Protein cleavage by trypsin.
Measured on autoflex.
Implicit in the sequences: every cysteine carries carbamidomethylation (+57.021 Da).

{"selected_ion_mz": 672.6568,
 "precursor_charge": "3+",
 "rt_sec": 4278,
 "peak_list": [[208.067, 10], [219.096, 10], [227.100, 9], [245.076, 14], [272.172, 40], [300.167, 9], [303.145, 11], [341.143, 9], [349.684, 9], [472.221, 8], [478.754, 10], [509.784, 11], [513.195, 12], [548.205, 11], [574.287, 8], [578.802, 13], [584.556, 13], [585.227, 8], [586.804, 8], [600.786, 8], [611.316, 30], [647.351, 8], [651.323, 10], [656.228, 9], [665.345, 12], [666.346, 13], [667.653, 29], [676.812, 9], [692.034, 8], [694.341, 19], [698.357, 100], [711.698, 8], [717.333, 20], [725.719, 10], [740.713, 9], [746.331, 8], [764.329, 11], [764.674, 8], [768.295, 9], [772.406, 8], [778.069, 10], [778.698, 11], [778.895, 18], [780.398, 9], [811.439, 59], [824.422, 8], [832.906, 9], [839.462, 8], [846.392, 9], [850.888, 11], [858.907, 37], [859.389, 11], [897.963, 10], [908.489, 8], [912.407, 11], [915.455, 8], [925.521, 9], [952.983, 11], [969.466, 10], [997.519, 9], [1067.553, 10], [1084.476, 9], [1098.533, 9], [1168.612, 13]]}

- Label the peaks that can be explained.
  y2 at 272.172 | b2 at 300.167 | y6²⁺ at 349.684 | y5 at 611.316 | y6 at 698.357 | b6 at 717.333 | y14²⁺ at 778.895 | y7 at 811.439 | y15²⁺ at 858.907 | y16²⁺ at 915.455 | y10 at 1168.612

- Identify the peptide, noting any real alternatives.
  WLCAVSMDELLSTTHPR
Assignment confidence: 99%

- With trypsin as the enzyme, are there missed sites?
  Missed sites: 0.

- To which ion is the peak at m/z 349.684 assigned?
  What appears at m/z 349.684 is y6²⁺, namely the last 6 residues (STTHPR), charge 2+.